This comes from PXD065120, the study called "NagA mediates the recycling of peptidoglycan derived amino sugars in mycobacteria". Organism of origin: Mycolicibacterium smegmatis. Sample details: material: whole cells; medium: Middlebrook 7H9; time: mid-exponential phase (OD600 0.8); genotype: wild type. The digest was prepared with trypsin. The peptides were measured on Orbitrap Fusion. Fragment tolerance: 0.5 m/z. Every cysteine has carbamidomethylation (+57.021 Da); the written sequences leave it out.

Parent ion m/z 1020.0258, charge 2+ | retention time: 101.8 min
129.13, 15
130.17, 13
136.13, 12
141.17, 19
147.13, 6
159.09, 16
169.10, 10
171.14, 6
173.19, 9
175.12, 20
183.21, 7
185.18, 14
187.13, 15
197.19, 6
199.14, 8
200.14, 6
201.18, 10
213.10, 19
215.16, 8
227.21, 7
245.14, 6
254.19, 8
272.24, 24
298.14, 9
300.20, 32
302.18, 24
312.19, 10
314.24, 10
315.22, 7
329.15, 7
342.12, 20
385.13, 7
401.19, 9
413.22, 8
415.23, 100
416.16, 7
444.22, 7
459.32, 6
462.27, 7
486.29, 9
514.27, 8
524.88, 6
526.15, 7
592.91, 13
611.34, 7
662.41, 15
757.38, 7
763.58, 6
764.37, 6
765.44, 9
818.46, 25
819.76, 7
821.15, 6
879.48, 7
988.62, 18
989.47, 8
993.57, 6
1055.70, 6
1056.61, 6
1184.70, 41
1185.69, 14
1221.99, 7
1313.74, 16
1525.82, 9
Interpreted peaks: 175.12 -> y1 +R, 462.27 -> y4 +TGE, 662.41 -> y6 +SL, 818.46 -> y8 +GV, 988.62 -> y10 +GI, 1184.70 -> y12 +PV, 592.91 -> y12^2, 1313.74 -> y13 +E, 1525.82 -> y15 +PD, 763.58 -> y15^2, 300.20 -> b2 +IW, 415.23 -> b3 +D, 514.27 -> b4 +V, 611.34 -> b5 +P, 444.22 -> y4-H2O, 272.24 -> a2, 486.29 -> a4, 159.09 -> Imm-W, 416.16 -> b3 isotope, 989.47 -> y10 isotope, 1185.69 -> y12 isotope
Interpretation: IWDVPDEPVGIGVSLTGER (prob. 0.99)
Mods: none | Elemental formula: C91H143N23O30 | Share of listed intensity explained: 50% | Bond coverage: 11 of 18 | Order not shown by the fragments: I1-W2, P8-V9, G10-I11, G12-V13, S14-L15, T16-E18